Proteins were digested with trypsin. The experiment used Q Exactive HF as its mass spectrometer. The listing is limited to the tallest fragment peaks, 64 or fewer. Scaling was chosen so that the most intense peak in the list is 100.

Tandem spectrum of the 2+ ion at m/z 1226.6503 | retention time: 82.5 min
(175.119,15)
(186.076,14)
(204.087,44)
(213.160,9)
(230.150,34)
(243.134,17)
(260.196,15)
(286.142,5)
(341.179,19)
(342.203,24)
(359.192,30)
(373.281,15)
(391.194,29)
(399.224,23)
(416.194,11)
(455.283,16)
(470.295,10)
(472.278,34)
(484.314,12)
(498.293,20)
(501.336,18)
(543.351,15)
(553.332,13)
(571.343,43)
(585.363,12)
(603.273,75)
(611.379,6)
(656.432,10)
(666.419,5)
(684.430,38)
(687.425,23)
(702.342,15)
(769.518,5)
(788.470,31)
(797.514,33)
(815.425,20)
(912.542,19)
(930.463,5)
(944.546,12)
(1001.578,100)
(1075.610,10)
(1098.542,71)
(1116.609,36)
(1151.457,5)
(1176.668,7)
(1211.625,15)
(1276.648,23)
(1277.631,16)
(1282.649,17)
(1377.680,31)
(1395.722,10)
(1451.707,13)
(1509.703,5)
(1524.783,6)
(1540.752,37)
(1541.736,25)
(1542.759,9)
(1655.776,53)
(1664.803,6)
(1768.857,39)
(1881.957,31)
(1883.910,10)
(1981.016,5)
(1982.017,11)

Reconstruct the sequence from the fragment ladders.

The precursor sits at m/z 1226.6503 with charge 2+, so the neutral mass is 2451.286 Da.

y series, read from the C-terminus, starting from water plus a proton (19.018):
y2 260.196: +241.178 = a gap that may be K + L/I (this step gives no order)
y3 373.281: +113.085 = L/I
y4 501.336: +128.055 = Q
y5 687.425: +186.089 = W
y6 788.470: +101.045 = T
y8 944.546: +156.076 = a gap that may be G + V (this step gives no order)
y9 1001.578: +57.032 = G
y10 1116.609: +115.031 = tentatively D
y11 1276.648: +160.039 = C(+57.02)
y12 1377.680: +101.032 = T
y13 1540.752: +163.072 = Y
y14 1655.776: +115.024 = D
y15 1768.857: +113.081 = L/I
y16 1881.957: +113.100 = L/I
y17 1981.016: +99.059 = V
Last y ion to MH+: 471.28 = an open gap

b-ion series, N-terminus onward, starting at 1.007 (a proton):
b2 230.150: +229.143 = a gap that may be K + T (this step gives no order)
b3 359.192: +129.042 = E
b4 472.278: +113.086 = L/I
b5 571.343: +99.065 = V
b6 684.430: +113.087 = L/I
b7 797.514: +113.084 = L/I
b8 912.542: +115.028 = D
b9 1075.610: +163.068 = Y
b10 1176.668: +101.058 = T
b12 1451.707: +275.039 = a gap that may be C(+57.02) + D (this step gives no order)
b(n) 1664.803: +213.096 = a gap that may be N + V (this step gives no order)

Result: <229.143>ELVLLDYTC(cam)<115.031>G<156.076>TWQL<241.178>, incomplete where a mass is shown. Mass does not tell L from I, so L stands for either.

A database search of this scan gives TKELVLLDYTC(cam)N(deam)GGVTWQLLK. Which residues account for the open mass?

229.143: TK, 229.143 by calculation
115.031: N(deam), 115.027 by calculation
156.076: GV, 156.090 by calculation
241.178: LK, 241.179 by calculation
Whole peptide: calculated 2451.272 Da, measured 2451.286.

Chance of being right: 99%
Ions assigned: internal LV at 213.16 | b2 at 230.15 | internal EL at 243.13 | y2 at 260.20 | b3-H2O at 341.18 | internal ELV at 342.20 | b3 at 359.19 | y3 at 373.28 | internal TWQ at 416.19 | internal KELV at 470.30 | b4 at 472.28 | y4-NH3 at 484.31 | y4 at 501.34 | a5 at 543.35 | b5-H2O at 553.33 | b5 at 571.34 | a6 at 656.43 | b6-H2O at 666.42 | b6 at 684.43 | y5 at 687.43 | a7 at 769.52 | y6 at 788.47 | b7 at 797.51 | b8 at 912.54 | y8 at 944.55 | y9 at 1001.58 | b9 at 1075.61 | y10 at 1116.61 | b10 at 1176.67 | y11 at 1276.65 | y12 at 1377.68 | b12 at 1451.71 | y13 at 1540.75 | y14 at 1655.78 | b15 at 1664.80 | y15 at 1768.86 | y16 at 1881.96 | y17 at 1981.02 | y17 isotope at 1982.02